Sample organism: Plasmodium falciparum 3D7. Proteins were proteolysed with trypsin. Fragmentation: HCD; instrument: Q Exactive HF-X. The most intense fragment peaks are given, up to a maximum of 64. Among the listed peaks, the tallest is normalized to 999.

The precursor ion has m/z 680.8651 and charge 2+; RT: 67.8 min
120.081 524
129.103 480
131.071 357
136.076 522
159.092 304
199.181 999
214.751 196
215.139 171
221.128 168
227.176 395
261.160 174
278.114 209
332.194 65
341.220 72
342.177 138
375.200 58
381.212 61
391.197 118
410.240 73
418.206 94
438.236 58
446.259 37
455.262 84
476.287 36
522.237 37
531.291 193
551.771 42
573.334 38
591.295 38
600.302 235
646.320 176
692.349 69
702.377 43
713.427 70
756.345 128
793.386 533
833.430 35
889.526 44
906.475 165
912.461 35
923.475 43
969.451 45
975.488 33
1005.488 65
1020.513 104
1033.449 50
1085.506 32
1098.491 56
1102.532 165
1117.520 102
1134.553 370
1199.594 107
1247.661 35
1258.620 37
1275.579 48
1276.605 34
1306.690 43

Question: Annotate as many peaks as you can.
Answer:
* 418.206 = y3 +NER
* 531.291 = y4 +I
* 646.320 = y5 +D
* 793.386 = y6 +F
* 906.475 = y7 +L
* 1020.513 = y8 +N
* 1134.553 = y9 +N
* 227.176 = b2 +II
* 341.220 = b3 +N
* 455.262 = b4 +N
* 1117.520 = y9-NH3
* 438.236 = b4-NH3
* 199.181 = a2
* 261.160 = LF internal
* 342.177 = INN internal
* 120.081 = F immonium

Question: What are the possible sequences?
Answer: {"IINNLFDINER": "99%"}
Further peaks fit a co-eluting peptide: ILYNLFLEYNPHM[Oxidation]NNK, charge 3, m/z 680.34; its peaks: y3 375.200, y4 522.237, y6 756.345, y8 1033.449, y10 1275.579